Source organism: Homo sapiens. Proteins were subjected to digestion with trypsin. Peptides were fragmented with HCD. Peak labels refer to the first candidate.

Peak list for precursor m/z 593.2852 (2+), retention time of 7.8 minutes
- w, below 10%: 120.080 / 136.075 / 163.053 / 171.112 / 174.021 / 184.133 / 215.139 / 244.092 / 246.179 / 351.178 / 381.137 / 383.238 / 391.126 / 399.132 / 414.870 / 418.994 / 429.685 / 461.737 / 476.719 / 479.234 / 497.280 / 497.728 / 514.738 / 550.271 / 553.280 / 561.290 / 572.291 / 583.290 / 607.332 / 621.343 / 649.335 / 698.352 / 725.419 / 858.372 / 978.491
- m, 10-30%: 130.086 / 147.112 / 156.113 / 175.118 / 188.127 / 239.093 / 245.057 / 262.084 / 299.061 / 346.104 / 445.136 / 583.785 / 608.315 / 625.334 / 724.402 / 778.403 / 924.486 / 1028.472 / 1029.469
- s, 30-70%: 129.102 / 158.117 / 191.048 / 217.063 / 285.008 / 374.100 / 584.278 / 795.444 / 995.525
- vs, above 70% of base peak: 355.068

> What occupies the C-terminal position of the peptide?
Lysine, written K.

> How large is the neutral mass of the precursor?
1184.556 Da, from (m/z − 1.00728) × 2.

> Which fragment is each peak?
795.444 y7, 191.048 b1, 995.525 y9, 584.278 p-H2O++, 129.102 y1-H2O, 724.402 y6, 625.334 y5, 262.084 b2, 147.112 y1, 130.086 y1-NH3, 608.315 y5-NH3, 924.486 y8, 497.280 y4, 246.179 y2, 391.126 b3, 383.238 y3, 163.053 a1, 978.491 y9-NH3, 351.178 internal NHV, 479.234 internal VQNH

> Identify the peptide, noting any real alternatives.
  [Carbamyl]-M[Oxidation]AEAVQNHVK | firm

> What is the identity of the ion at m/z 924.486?
m/z 924.486 is labelled y8, which refers to the last 8 residues (EAVQNHVK), charge 1+.

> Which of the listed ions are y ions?
y1, y2, y3, y4, y5, y6, y7, y8 and y9.

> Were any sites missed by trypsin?
There are none.